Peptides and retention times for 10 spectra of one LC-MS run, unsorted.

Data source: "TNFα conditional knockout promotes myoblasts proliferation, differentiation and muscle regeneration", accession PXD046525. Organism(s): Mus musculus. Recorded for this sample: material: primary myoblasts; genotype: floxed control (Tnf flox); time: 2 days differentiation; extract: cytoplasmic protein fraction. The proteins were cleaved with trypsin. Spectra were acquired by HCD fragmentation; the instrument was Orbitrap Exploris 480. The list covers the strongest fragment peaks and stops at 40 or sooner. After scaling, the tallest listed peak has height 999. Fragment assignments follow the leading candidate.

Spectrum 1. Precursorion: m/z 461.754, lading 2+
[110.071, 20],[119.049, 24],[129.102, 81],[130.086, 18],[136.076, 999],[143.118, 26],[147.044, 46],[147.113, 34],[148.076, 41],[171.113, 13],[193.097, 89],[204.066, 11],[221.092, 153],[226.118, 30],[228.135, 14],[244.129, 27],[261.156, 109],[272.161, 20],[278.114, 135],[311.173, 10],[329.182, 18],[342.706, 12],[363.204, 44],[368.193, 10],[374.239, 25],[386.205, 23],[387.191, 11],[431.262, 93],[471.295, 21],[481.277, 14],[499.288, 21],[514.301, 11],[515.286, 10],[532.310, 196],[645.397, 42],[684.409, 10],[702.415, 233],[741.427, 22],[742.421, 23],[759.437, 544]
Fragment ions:
129.102 → y1-18
130.086 → y1-17
136.076 → Imm-Y
143.118 → internal GL-28
147.113 → y1
171.113 → internal GL
193.097 → a2
221.092 → b2
228.135 → internal LN
244.129 → y2-17
261.156 → y2
272.161 → internal GLT
278.114 → b3
329.182 → internal GGLT
342.706 → y7-18(2+)
374.239 → y3
386.205 → internal TGLN
431.262 → y4
514.301 → y5-18
515.286 → y5-17
532.310 → y5
645.397 → y6
684.409 → y7-18
702.415 → y7
741.427 → y8-18
759.437 → y8
Rank 1: YGGLTGLNK
Match confidence: 99%
Eluted at 24.7 min

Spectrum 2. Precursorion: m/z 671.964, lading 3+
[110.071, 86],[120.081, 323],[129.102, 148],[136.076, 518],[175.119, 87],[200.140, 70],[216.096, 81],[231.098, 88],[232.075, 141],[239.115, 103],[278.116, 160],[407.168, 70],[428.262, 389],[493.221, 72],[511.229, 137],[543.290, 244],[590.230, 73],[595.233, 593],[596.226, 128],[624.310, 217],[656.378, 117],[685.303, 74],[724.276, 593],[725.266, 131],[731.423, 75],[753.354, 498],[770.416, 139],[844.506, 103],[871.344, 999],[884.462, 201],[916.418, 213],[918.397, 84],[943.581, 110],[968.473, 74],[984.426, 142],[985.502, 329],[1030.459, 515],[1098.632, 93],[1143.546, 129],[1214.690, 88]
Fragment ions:
110.071 → Imm-H
120.081 → Imm-F
136.076 → Imm-Y
175.119 → y1
239.115 → b2
278.116 → internal YN
407.168 → y3
493.221 → b5-18
511.229 → b5
595.233 → y5
624.310 → b6
724.276 → y6
753.354 → b7
871.344 → y7
916.418 → b8
984.426 → y8
1030.459 → b9
1143.546 → b10
Rank 1: THNSALEYNIFEGMECR
Match confidence: 99%
Eluted at 66.8 min

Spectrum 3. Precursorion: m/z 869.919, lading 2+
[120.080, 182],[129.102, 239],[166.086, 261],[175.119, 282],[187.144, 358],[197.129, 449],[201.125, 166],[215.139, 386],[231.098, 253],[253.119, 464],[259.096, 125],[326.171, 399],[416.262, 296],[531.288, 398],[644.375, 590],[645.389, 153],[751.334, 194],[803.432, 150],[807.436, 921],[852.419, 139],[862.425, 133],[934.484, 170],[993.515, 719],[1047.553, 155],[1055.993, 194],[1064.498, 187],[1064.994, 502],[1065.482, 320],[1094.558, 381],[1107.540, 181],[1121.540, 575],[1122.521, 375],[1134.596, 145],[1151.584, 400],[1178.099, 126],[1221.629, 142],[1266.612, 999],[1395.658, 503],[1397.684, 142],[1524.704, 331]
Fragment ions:
175.119 → y1
187.144 → a2
197.129 → b2-18
215.139 → b2
231.098 → internal TE
326.171 → b3-18
416.262 → y3
531.288 → y4
644.375 → y5
807.436 → y6
993.515 → y7
1094.558 → y8
1151.584 → y9
1266.612 → y10
1395.658 → y11
1524.704 → y12
Rank 1: LTEEN(+0.98)GTWYLDQIR
Match confidence: 99%
Eluted at 66.9 min

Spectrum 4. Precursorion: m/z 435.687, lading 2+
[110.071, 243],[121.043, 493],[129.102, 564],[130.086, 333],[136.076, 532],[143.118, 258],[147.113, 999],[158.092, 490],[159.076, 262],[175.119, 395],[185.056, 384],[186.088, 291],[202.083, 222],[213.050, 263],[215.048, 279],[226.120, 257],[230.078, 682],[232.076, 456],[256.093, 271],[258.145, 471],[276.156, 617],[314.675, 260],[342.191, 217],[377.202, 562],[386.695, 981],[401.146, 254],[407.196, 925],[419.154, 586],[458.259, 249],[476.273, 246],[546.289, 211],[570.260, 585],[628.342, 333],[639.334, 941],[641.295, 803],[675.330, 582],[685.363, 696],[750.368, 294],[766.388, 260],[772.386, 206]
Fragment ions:
129.102 → y1-18
130.086 → y1-17
136.076 → Imm-Y
147.113 → y1
202.083 → a2
213.050 → b2-17
230.078 → b2
258.145 → y2-18
276.156 → y2
407.196 → y3
570.260 → y4
641.295 → y5
Rank 1: DNAYMEK
Match confidence: 99%
Eluted at 10.6 min

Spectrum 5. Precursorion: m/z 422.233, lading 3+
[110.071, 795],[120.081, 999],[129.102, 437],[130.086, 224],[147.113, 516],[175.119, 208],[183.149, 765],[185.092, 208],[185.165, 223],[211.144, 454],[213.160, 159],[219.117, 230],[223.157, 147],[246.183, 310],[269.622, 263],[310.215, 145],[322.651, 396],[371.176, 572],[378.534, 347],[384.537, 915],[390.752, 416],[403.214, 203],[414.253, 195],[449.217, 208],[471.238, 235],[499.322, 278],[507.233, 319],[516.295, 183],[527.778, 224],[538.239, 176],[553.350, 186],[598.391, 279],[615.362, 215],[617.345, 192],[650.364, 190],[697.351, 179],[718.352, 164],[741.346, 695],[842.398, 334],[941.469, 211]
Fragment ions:
110.071 → Imm-H
175.119 → y1
183.149 → a2
211.144 → b2
310.215 → internal PLV
322.651 → y5(2+)
371.176 → y6(2+)
384.537 → y10(3+)
471.238 → y8(2+)
507.233 → y4
527.778 → y9(2+)
741.346 → y6
842.398 → y7
941.469 → y8
Rank 1: LPLVTPHTQCR
Match confidence: 99%
Eluted at 29.4 min

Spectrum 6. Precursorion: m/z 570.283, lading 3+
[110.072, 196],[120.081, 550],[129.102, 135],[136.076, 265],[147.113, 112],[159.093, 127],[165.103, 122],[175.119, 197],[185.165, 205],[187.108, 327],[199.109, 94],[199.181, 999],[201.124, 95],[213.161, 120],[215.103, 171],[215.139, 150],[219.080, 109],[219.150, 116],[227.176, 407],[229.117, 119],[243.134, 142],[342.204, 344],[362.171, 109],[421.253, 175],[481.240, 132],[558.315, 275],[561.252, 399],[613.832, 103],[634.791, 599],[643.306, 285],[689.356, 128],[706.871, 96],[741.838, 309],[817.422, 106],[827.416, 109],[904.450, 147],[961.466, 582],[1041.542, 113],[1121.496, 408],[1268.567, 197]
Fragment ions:
110.072 → Imm-H
120.081 → Imm-F
175.119 → y1
187.108 → internal DV-28
199.181 → a2
201.124 → internal LD-28
215.103 → internal DV
227.176 → b2
229.117 → internal LD
342.204 → b3
362.171 → internal DVF
421.253 → y3
481.240 → y8(2+)
558.315 → y4
561.252 → y9(2+)
634.791 → y10(2+)
689.356 → y5
741.838 → y12(2+)
817.422 → y6
904.450 → y7
961.466 → y8
1121.496 → y9
1268.567 → y10
Rank 1: ILDVFC(+57.02)GSQMHFVR
Match confidence: 99%
Eluted at 68.2 min

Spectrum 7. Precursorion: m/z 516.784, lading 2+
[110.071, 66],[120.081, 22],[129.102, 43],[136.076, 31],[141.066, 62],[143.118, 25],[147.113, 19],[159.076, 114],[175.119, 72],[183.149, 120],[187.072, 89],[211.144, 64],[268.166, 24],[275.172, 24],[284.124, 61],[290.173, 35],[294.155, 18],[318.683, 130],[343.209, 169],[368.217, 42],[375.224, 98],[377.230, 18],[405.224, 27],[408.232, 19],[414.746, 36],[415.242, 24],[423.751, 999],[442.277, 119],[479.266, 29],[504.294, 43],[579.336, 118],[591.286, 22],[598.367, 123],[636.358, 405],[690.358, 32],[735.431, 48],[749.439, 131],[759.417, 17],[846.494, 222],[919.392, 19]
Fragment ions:
110.071 → Imm-H
159.076 → a2
175.119 → y1
183.149 → internal PL-28
187.072 → b2
211.144 → internal PL
268.166 → internal PLG
284.124 → b3
290.173 → y5(2+)
294.155 → internal GHV
318.683 → y6(2+)
343.209 → y3
375.224 → y7(2+)
405.224 → internal PLGH
415.242 → y8-17(2+)
423.751 → y8(2+)
442.277 → y4
479.266 → y9-18(2+)
504.294 → internal PLGHV
579.336 → y5
591.286 → b6
636.358 → y6
690.358 → b7
749.439 → y7
846.494 → y8
Rank 1: GEPLGHVPAR
Match confidence: 99%
Eluted at 16.2 min

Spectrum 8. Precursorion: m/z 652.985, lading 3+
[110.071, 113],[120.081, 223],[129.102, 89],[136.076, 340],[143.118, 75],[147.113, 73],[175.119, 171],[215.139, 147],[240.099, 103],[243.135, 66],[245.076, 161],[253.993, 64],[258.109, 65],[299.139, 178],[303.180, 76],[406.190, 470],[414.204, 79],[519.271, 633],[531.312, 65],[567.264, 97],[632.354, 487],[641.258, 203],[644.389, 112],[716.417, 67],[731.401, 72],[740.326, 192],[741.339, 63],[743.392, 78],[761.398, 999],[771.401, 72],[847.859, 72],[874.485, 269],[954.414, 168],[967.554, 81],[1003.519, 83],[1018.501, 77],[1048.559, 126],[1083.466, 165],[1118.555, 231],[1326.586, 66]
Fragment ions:
136.076 → Imm-Y
175.119 → y1
215.139 → internal EI-28
240.099 → internal GAE-18
243.135 → internal EI
245.076 → internal DE
258.109 → internal GAE
299.139 → a2
303.180 → y2
406.190 → y3
519.271 → y4
632.354 → y5
641.258 → b6
740.326 → b7
743.392 → y6-18
761.398 → y6
874.485 → y7
954.414 → b9
1003.519 → y8
1083.466 → b10
1118.555 → y9
Rank 1: YYGGAEVVDEIELLCQR
Match confidence: 99%
Eluted at 88.2 min

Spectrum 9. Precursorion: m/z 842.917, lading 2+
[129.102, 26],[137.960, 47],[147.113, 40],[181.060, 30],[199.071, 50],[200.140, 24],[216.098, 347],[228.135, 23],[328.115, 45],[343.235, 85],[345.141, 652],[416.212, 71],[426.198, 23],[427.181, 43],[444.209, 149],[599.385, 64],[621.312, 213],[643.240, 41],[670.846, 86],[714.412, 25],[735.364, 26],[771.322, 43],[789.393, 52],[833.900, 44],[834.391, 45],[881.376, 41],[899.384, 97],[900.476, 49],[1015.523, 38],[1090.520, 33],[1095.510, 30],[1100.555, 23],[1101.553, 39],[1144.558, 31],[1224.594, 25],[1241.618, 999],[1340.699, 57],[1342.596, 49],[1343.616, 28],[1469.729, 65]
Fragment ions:
129.102 → y1-18
147.113 → y1
199.071 → b2-17
216.098 → b2
328.115 → b3-17
343.235 → y3
345.141 → b3
416.212 → a4
426.198 → b4-18
427.181 → b4-17
444.209 → b4
599.385 → y5
621.312 → y10(2+)
643.240 → internal PEDWD
670.846 → y11(2+)
714.412 → y6
735.364 → y12(2+)
833.900 → parent-18(2+)
834.391 → parent-17(2+)
1015.523 → y8
1144.558 → y9
1224.594 → y10-17
1241.618 → y10
1340.699 → y11
1342.596 → b11
1469.729 → y12
Rank 1: SQEVPEDWDKQPVK
Match confidence: 99%
Eluted at 27.5 min

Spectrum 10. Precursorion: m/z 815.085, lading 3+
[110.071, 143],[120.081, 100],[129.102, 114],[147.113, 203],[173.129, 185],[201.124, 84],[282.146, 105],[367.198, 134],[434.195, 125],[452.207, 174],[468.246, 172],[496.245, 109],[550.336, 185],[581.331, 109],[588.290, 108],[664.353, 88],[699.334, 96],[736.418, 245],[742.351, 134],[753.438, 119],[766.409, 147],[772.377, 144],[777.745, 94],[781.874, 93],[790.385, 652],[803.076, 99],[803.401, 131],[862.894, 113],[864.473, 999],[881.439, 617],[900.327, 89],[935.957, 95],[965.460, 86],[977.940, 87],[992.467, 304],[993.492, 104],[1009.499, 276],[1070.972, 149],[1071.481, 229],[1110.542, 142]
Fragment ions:
110.071 → Imm-H
129.102 → y1-18
147.113 → y1
173.129 → a2
201.124 → b2
282.146 → internal PPS
367.198 → y3
452.207 → internal HWQ
468.246 → y4
496.245 → y9-18(2+)
550.336 → b5
581.331 → y5
736.418 → b6
766.409 → y7
781.874 → y15-17(2+)
790.385 → y15(2+)
864.473 → b7
881.439 → y8
992.467 → y9-17
1009.499 → y9
1110.542 → y10
Rank 1: SIVIHWQPPSSTTQN(+0.98)GQITGYK
Match confidence: 99%
Eluted at 58.3 min